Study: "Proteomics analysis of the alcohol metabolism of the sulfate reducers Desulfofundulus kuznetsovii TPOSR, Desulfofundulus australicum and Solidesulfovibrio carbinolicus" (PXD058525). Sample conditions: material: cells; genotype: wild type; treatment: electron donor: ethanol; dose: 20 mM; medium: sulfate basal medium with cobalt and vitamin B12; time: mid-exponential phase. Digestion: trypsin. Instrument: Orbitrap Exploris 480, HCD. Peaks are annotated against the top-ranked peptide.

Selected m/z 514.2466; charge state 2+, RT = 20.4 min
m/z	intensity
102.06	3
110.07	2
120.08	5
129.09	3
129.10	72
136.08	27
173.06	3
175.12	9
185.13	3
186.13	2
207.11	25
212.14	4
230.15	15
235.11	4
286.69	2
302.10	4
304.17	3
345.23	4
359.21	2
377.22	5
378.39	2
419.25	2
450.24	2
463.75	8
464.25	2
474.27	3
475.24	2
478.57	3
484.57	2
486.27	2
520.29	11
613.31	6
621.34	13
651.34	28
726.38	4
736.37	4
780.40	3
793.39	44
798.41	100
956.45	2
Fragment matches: [(175.12, "y1"), (345.23, "y3"), (474.27, "y4"), (621.34, "y5"), (736.37, "y6"), (793.39, "y7"), (956.45, "y8"), (235.11, "b2"), (207.11, "a2"), (102.06, "imm E"), (120.08, "imm F"), (136.08, "imm Y")]
Peptide candidates:
- AYGDFEAVR (probable)
Molecular formula: C46H66N12O15
Calculated mass: 1026.4771 Da
Error: +1.5 ppm
Intensity explained: 33%
Cleavages seen: 7 of 8
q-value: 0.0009
Protein match: ABC transporter (C3Y92_01235, A0A4P6HGR3)
Residues: 18-26
Residues the ladder does not order: A7-V8
Likely also present: TKFMTLMR [z=2] - b2 230.15, b3 377.22, y3 419.25, y4 520.29, y5 651.34, y6 798.41